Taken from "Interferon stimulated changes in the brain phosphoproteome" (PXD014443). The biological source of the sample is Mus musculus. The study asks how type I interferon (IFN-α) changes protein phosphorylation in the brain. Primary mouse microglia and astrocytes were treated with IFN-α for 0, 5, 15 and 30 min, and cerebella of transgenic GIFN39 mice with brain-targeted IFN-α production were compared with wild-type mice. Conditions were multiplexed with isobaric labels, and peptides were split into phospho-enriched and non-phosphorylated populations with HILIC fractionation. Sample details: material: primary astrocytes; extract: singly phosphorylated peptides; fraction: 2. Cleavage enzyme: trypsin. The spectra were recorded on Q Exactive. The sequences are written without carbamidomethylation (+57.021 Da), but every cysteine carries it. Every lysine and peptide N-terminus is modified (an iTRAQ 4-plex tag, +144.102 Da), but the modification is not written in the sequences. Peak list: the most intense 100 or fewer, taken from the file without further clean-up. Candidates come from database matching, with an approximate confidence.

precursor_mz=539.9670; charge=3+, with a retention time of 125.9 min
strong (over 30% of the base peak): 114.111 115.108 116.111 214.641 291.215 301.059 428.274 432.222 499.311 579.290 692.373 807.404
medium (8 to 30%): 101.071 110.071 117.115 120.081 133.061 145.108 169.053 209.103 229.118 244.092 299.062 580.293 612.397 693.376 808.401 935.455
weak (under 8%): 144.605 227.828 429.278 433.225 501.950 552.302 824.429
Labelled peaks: 291.22: y1 +K | 428.27: y2 +H | 214.64: y2++ | 499.31: y3 +A | 612.40: y4 +L | 432.22: b3 +ATD | 579.29: b4 +F | 692.37: b5 +I | 807.40: b6 +D | 935.46: b7 +Q | 209.10: internal-AH | 229.12: internal-ID | 244.09: internal-DQ | 101.07: imm(Q) | 110.07: imm(H) | 120.08: imm(F) | 145.11: intact tag | 114.11: reporter | 115.11: reporter | 116.11: reporter | 117.12: reporter | 429.28: y2 M+1 | 433.23: b3 M+1 | 580.29: b4 M+1 | 693.38: b5 M+1 | 808.40: b6 M+1
Likeliest peptide: ATDFIDQALAHK (99%)
Chemical formula: C67[13C]6H116N18[15N]2O21; Calculated monoisotopic mass: 1616.8766 Da; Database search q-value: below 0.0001; From protein: Dual specificity protein phosphatase 3 (Dusp3, Q9D7X3); Protein's organism: Mus musculus; Precursor neutral mass: 1616.879 Da; Residues the ladder does not order: A1-D3